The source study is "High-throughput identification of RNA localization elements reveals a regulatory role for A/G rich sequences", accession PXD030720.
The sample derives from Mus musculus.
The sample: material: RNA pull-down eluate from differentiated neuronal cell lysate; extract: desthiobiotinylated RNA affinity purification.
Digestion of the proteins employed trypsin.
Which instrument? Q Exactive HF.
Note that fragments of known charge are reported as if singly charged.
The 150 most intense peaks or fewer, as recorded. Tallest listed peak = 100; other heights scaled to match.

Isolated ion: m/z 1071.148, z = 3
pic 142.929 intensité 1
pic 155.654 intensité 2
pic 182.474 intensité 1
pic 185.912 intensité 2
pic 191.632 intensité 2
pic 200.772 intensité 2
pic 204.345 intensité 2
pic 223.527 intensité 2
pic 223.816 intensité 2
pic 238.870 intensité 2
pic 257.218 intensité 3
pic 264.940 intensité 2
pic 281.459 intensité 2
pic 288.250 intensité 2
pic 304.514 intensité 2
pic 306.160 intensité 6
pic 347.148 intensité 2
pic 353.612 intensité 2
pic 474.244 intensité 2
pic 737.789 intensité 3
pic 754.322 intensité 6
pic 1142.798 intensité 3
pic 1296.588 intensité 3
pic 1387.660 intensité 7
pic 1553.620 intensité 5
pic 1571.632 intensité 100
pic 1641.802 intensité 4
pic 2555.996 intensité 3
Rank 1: FPPLGGGGGIGYEANPGVPPATM(ox)SGSMMGSDMR
ID confidence: speculative, 25%
Alternative assignments: FPPLGGGGGIGYEANPGVPPATMSGSM(ox)MGSDMR (speculative, 15%); FPPLGGGGGIGYEANPGVPPATMSGSMM(ox)GSDMR (speculative, 15%)
Neutral mass: 3210.422 Da
Fragment matches under the best match: 306.160 -> y2; 737.789 -> y14++; 1571.632 -> y15; 1387.660 -> b15; 1553.620 -> y15-H2O